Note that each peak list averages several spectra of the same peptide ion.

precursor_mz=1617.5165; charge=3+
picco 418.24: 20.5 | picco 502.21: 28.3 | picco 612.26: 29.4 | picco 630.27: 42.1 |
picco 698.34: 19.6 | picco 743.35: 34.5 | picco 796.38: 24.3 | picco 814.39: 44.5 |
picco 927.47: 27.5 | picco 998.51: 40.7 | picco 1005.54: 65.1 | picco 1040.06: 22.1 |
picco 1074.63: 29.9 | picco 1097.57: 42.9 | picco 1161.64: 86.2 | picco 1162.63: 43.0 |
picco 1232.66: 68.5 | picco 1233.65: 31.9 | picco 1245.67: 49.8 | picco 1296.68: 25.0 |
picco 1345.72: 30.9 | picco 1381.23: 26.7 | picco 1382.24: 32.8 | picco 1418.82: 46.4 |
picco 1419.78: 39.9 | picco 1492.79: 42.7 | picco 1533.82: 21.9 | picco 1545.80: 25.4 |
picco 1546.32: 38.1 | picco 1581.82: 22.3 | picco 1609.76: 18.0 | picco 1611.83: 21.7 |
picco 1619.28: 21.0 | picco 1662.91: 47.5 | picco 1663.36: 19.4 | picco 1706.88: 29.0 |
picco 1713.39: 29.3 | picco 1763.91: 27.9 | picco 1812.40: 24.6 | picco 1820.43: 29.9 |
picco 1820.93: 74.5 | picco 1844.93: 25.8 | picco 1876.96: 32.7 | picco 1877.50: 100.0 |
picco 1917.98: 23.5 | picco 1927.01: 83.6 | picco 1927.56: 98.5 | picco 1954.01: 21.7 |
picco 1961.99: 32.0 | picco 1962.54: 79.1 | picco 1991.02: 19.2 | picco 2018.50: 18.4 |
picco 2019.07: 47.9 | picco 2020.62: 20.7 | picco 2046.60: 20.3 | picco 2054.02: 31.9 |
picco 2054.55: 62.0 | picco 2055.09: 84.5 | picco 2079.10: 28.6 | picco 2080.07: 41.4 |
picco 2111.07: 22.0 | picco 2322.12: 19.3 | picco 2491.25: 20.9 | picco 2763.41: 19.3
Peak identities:
b(5)	502.21
b(6)-H2O	612.26
b(6)	630.27
b(7)	743.35
b(8)-H2O	796.38
b(8)	814.39
b(9)	927.47
b(10)	998.51
y(18)++	1040.06
y(9)	1074.63
b(11)	1097.57
y(10)	1161.64
y(10) isotope	1162.63
y(22)++	1245.67
y(25)++	1381.23
y(12)	1418.82
y(27)-H2O++	1492.79
y(13)	1533.82
prec-NH3+++	1611.83
y(33)-NH3++	1812.40
y(33)++	1820.93
y(34)++	1877.50
y(35)-H2O++	1917.98
y(35)++	1927.01
y(36)-NH3++	1954.01
y(36)++	1962.54
y(38)++	2054.55
y(18)	2079.10
y(18) isotope	2080.07
y(39)++	2111.07
Proposed peptide: SLDDAQIALAVIN[Deamidated]TTYASQIGLTPAKDGIFVEDKESPYVNLIVTR
Confidence: low
Other possibilities: SLDDAQIALAVINTTYASQ[Deamidated]IGLTPAKDGIFVEDKESPYVNLIVTR (very low)
Source protein: D-methionine-binding lipoprotein MetQ (metQ, P28635)
Position in protein: 190-234

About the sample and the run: Taxonomy: Escherichia coli. The technique used to fragment the peptides was HCD.